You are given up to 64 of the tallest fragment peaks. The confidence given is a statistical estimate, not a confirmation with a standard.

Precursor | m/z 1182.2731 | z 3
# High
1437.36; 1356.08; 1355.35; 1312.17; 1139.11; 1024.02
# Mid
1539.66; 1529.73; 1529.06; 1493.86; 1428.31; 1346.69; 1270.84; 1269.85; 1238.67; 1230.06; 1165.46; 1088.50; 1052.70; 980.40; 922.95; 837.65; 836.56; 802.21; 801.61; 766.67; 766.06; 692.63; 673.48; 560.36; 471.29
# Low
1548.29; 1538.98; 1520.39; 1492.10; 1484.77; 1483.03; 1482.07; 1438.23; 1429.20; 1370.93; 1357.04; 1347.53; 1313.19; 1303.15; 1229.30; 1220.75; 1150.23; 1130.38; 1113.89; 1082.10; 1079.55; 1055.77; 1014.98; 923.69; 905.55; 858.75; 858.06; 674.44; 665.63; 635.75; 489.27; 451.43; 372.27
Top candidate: [+42.0106]-MESVALYSFQATESDELAFNK[+304.2071]GDTLK[+304.2071]
Conf.: 99%
PTMs: acetylation on the N-terminus, a TMTpro tag on K21 and a TMTpro tag on K26
Chemical formula: C145[13C]14H248N32[15N]4O52S
Theoretical neutral mass: 3543.7940 Da
Error: +1.0 ppm
Intensity explained: 51%
Bonds covered: 17 of 25
Measured neutral mass: 3543.797 Da
Residues the ladder does not order: M1-V4, F9-T12, G22-D23, T24-L25
Ions assigned:
372.27  b3-H2O
451.43  y1
471.29  b4-H2O
489.27  b4
560.36  b5
635.75  y6 2+ or b11 2+
665.63  y3
673.48  b6
674.44  b6 isotope
692.63  y7 2+
766.06  y8 2+
801.61  y9 2+
836.56  b7
837.65  y5
858.06  y10 2+
905.55  b8-H2O
922.95  y11 2+
923.69  b8
980.40  y12 2+
1024.02  y13 2+
1052.70  b9-H2O or y23 3+
1088.50  y14 2+
1165.46  y16-H2O 2+
1229.30  y17-H2O 2+
1269.85  y6
1270.84  y6 isotope
1312.17  y18 2+
1355.35  y19 2+
1370.93  b12
1529.06  y22 2+
1538.98  b25-H2O 2+

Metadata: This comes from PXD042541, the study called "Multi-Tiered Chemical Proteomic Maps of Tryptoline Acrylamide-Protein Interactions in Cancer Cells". Origin (species): Homo sapiens. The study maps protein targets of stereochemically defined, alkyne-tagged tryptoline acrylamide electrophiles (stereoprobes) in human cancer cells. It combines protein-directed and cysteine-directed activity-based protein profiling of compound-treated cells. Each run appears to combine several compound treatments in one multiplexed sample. Protein cleavage by trypsin. Fragmentation by CID. Low-resolution MS/MS; allow 0.5 m/z on fragment masses.